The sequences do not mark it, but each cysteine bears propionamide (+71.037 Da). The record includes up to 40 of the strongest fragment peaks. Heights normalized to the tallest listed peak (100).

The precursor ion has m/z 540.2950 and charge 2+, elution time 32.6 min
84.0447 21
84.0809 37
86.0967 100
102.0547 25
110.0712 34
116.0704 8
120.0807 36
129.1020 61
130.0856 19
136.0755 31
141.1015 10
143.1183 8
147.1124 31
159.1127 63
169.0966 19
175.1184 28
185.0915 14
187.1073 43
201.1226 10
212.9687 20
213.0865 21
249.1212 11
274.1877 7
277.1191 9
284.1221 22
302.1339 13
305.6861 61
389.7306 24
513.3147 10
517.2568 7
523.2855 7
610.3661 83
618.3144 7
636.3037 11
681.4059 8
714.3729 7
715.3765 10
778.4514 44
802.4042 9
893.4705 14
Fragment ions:
y(1) +R: 175.12
y(4) +PQL: 513.31
y(5) +P: 610.37
y(5)^2: 305.69
y(6) +A: 681.41
y(7) +P: 778.45
y(7)^2: 389.73
b(2) +SV: 187.11
b(3) +D: 302.13
b(2)-18: 169.10
b(3)-18: 284.12
a(2): 159.11
DP-28 internal: 185.09
DP internal: 213.09
imm Q-17: 84.04
imm L/I: 86.10
Peptide candidates:
- SVDPAPPQLR - 99%
Calculated mass: 1078.5771 Da | Backbone bonds with an ion: 6 of 9 | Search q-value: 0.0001 | Protein: RIPOR family member 3 (RIPOR3, A0A3Q1LU26) | Observed mass: 1078.575 Da | Order not shown by the fragments: S1-V2, P7-L9

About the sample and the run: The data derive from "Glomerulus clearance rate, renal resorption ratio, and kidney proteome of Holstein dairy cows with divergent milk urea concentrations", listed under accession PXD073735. Source organism: Bos taurus. Cleaved with trypsin. What were the spectra measured on? Q Exactive HF.